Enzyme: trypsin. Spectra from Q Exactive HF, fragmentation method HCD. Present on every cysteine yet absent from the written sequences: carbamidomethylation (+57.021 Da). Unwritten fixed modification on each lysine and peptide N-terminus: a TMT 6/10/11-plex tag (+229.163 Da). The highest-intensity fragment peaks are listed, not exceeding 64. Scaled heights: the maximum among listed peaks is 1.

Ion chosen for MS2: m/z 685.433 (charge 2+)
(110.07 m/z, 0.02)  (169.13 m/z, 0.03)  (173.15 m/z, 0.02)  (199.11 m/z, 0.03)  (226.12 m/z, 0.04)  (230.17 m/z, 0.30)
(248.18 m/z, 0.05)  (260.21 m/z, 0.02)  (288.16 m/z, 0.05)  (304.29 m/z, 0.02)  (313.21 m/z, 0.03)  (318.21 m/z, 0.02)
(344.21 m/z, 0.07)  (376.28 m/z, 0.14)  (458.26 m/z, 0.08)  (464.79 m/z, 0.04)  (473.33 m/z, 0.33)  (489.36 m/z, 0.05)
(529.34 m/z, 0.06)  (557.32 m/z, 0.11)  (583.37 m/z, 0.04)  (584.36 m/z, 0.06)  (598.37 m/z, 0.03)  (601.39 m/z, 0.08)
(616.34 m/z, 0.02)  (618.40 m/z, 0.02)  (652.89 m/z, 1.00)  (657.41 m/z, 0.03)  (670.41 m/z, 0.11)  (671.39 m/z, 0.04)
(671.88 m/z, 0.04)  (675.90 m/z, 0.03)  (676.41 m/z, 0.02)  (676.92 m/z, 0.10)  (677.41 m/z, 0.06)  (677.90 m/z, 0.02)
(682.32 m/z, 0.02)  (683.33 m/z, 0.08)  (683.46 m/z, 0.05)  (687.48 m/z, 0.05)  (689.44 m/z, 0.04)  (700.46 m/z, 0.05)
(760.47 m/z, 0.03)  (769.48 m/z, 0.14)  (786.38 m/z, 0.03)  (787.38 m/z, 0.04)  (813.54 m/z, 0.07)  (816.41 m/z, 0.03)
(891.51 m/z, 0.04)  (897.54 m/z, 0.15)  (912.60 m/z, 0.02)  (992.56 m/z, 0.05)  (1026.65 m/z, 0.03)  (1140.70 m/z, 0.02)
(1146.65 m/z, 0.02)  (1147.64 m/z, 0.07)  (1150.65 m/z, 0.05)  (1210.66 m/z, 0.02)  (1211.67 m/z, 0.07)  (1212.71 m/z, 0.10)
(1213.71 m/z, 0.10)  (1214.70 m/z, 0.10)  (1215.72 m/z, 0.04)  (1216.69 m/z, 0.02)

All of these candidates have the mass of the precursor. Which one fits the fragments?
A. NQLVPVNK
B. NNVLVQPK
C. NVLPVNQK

B, namely NNVLVQPK.

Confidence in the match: 0.99
Identified fragments: 376.28 (y1+) | 473.33 (y2+) | 601.39 (y3+) | 700.46 (y4+) | 813.54 (y5+) | 1026.65 (y7+) | 344.21 (b1+) | 458.26 (b2+) | 557.32 (b3+) | 670.41 (b4+) | 769.48 (b5+) | 897.54 (b6+) | 583.37 (y3-H2O+) | 584.36 (y3-NH3+) | 529.34 (a3+) | 676.92 (prec-NH3++) | 230.17 (cleaved tag)